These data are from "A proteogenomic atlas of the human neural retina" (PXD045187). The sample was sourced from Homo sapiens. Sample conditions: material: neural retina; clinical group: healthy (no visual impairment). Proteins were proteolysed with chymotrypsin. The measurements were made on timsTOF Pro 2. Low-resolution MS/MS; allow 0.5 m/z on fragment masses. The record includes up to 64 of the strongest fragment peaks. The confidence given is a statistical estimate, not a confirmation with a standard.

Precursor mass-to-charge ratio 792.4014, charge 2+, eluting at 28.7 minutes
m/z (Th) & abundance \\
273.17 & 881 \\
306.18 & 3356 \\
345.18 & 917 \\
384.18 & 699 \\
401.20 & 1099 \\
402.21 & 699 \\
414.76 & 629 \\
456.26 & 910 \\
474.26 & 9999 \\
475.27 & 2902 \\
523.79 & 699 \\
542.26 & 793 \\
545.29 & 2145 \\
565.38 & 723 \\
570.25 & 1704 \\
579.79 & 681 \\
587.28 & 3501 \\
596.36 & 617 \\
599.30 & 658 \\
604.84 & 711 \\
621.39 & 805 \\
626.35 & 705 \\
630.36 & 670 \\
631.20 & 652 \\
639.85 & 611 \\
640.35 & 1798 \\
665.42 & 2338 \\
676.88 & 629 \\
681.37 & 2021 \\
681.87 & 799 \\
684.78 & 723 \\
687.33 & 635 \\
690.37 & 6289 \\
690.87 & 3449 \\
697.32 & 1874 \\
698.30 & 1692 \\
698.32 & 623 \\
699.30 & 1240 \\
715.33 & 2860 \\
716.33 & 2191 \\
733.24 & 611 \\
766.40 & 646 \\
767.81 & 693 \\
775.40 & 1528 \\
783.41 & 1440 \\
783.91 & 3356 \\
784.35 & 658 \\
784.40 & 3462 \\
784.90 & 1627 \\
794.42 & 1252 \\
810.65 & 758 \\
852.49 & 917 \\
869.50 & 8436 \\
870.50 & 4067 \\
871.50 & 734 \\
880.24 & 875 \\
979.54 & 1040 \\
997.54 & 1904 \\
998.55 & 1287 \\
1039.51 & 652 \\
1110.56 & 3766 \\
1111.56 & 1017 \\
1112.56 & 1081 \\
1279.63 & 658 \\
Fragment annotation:
- 306.18: y2 +TW
- 474.26: y4 +PA
- 545.29: y5 +A
- 869.50: y8 +PKV
- 997.54: y9 +Q
- 684.78: y12++ +ANW
- 401.20: b5
- 587.28: b6 +W
- 715.33: b7 +Q
- 1039.51: b10 +PKV
- 1110.56: b11 +A
- 690.37: b14++ +PAT
- 456.26: y4-H2O
- 626.35: y6-H2O
- 852.49: y8-NH3
- 979.54: y9-H2O
- 1279.63: y11-H2O
- 384.18: b5-NH3
- 570.25: b6-NH3
- 697.32: b7-H2O
- 794.42: b8-H2O
- 687.33: a7
- 783.41: prec-H2O++
- 475.27: y4 isotope
- 870.50: y8 isotope
- 998.55: y9 isotope
- 1111.56: b11 isotope
Best candidate: TGGANWQPKVAPATW (prob. 99%)
Mods: none
Chemical formula: C73H106N20O20
Precursor mass error: -0.6 ppm
Backbone bonds with an ion: 8 of 14
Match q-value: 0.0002
From protein: Clathrin coat assembly protein AP180 (SNAP91, O60641)
Location: 790-804
Protein's organism: Homo sapiens